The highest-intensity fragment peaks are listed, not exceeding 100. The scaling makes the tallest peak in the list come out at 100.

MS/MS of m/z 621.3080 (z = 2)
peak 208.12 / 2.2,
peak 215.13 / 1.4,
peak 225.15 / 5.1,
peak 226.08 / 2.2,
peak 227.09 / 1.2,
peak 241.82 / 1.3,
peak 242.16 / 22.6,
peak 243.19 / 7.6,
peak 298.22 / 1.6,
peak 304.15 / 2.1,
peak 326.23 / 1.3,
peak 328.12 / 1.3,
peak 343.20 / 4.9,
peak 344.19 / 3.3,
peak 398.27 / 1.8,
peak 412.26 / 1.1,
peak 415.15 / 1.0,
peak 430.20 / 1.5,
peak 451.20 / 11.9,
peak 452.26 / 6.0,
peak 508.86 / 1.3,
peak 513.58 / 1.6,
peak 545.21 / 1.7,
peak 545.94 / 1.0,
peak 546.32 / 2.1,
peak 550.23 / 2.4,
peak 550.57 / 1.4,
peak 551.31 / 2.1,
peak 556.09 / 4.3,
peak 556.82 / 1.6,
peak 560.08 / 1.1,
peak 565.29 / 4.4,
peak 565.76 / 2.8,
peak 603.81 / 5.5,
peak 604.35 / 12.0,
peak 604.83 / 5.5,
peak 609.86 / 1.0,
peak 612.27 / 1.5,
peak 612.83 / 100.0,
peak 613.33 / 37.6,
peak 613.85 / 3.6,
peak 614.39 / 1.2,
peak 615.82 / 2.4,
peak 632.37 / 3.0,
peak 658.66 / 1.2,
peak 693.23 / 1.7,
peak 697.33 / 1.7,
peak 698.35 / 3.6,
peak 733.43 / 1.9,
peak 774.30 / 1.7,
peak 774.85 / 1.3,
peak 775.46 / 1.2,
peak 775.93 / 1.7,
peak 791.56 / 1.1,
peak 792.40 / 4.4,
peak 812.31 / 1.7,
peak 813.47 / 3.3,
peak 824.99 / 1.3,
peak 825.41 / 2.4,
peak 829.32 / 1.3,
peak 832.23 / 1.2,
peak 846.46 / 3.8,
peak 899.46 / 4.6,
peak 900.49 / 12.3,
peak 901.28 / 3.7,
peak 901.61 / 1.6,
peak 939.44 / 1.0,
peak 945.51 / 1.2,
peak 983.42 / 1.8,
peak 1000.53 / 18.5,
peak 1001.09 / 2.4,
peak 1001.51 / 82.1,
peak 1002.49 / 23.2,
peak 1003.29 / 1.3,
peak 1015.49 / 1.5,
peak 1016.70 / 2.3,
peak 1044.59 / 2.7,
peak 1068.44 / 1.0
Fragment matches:
304.15  y2 +ER
451.20  y3 +F
550.23  y4 +V
899.46  y7 +SDF
1000.53  y8 +T
242.16  b2 +IQ
343.20  b3 +T
225.15  b2-NH3
Best hit: IQTSDFVFER
Reliability: 0.99
Close rivals: nothing close
Chemical formula: C56H84N14O18
Theoretical neutral mass: 1240.6088 Da
Precursor mass error: -5.9 ppm
Matched intensity: 15%
Bond coverage: 5 of 9
Protein: Acyl-CoA dehydrogenase (AB1Y20_015224, A0AB34JW50)
Residues: 591-600
Organism: Prymnesium parvum
Observed mass: 1240.601 Da

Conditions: Species sampled: Prymnesium parvum. Proteins were cut into peptides with trypsin. MS instrument: Orbitrap Fusion | fragmentation: CID. Fragment masses are of low resolution, good to about 0.5 m/z.